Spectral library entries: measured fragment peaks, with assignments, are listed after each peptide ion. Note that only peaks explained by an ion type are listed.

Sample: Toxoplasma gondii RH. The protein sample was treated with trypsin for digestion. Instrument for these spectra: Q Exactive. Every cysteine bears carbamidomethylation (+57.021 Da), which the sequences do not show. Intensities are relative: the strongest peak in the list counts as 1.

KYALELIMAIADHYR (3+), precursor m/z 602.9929
mz:104.054; i:0.660; annotation:imm(M)
mz:110.072; i:0.099; annotation:imm(H)
mz:136.076; i:0.347; annotation:imm(Y)
mz:157.134; i:0.137; annotation:AL-28 internal
mz:175.120; i:0.144; annotation:y1
mz:185.129; i:0.271; annotation:AL internal
mz:243.134; i:0.133; annotation:LE internal
mz:314.173; i:0.143; annotation:ALE internal
mz:338.184; i:0.241; annotation:y2
mz:427.257; i:0.219; annotation:ALEL internal
mz:475.243; i:1.000; annotation:y3
mz:590.265; i:0.322; annotation:y4
mz:605.330; i:0.120; annotation:b5
mz:661.307; i:0.875; annotation:y5
mz:718.415; i:0.779; annotation:b6
mz:774.393; i:0.516; annotation:y6
mz:831.503; i:0.578; annotation:b7
mz:845.424; i:0.763; annotation:y7
mz:962.533; i:0.319; annotation:b8
mz:976.465; i:0.668; annotation:y8
mz:1089.559; i:0.128; annotation:y9
Posterior probability: 0.99

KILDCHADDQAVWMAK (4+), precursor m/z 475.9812
mz:101.071; i:0.058; annotation:imm(Q)
mz:110.072; i:0.111; annotation:imm(H)
mz:129.102; i:0.787; annotation:y1-18
mz:130.086; i:0.125; annotation:y1-17
mz:147.113; i:0.262; annotation:y1
mz:159.091; i:0.325; annotation:imm(W)
mz:200.139; i:0.201; annotation:y2-18
mz:218.150; i:0.623; annotation:y2
mz:259.625; i:0.238; annotation:y4-17(2+)
mz:268.138; i:0.101; annotation:y4(2+)
mz:349.189; i:0.469; annotation:y3
mz:389.162; i:0.090; annotation:WMA internal
mz:470.297; i:0.106; annotation:b4
mz:534.742; i:0.597; annotation:b9(2+)
mz:535.269; i:1.000; annotation:y4
mz:590.258; i:0.184; annotation:b10-17(2+)
mz:598.770; i:0.542; annotation:b10(2+)
mz:625.778; i:0.125; annotation:b11-17(2+)
mz:634.333; i:0.215; annotation:y5
mz:705.373; i:0.059; annotation:y6
Posterior probability: 0.99

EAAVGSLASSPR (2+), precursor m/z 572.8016
mz:102.055; i:0.048; annotation:a1
mz:112.088; i:0.028; annotation:imm(R-17)
mz:115.087; i:0.011; annotation:AA-28 internal
mz:129.102; i:0.076; annotation:VG-28 internal
mz:131.082; i:0.059; annotation:AS-28 internal
mz:141.066; i:0.032; annotation:AS-18 internal
mz:143.082; i:0.013; annotation:AA internal
mz:143.118; i:0.108; annotation:AV-28 internal
mz:157.097; i:0.016; annotation:VG internal
mz:158.093; i:0.028; annotation:y1-17
mz:159.076; i:0.060; annotation:AS internal
mz:171.113; i:0.032; annotation:AV internal
mz:173.092; i:0.116; annotation:a2
mz:173.128; i:0.050; annotation:SL-28 internal
mz:175.119; i:0.089; annotation:y1
mz:183.077; i:0.065; annotation:b2-18
mz:183.112; i:0.014; annotation:SL-18 internal
mz:201.087; i:0.173; annotation:b2
mz:201.123; i:0.052; annotation:SL internal
mz:244.130; i:0.013; annotation:a3
mz:254.114; i:0.100; annotation:b3-18
mz:255.145; i:0.031; annotation:y2-17
mz:272.124; i:0.289; annotation:b3
mz:272.169; i:0.064; annotation:y2
mz:343.198; i:0.051; annotation:a4
mz:353.183; i:0.057; annotation:b4-18
mz:359.200; i:0.064; annotation:y3
mz:371.193; i:0.037; annotation:b4
mz:378.703; i:0.012; annotation:y8-18(2+)
mz:410.203; i:0.043; annotation:b5-18
mz:446.235; i:0.143; annotation:y4
mz:517.274; i:0.245; annotation:y5
mz:563.791; i:0.040; annotation:prec-18(2+)
mz:630.357; i:0.132; annotation:y6
mz:717.390; i:0.182; annotation:y7
mz:756.403; i:0.058; annotation:y8-18
mz:774.410; i:1.000; annotation:y8
mz:873.477; i:0.204; annotation:y9
mz:944.517; i:0.129; annotation:y10
Posterior probability: 0.99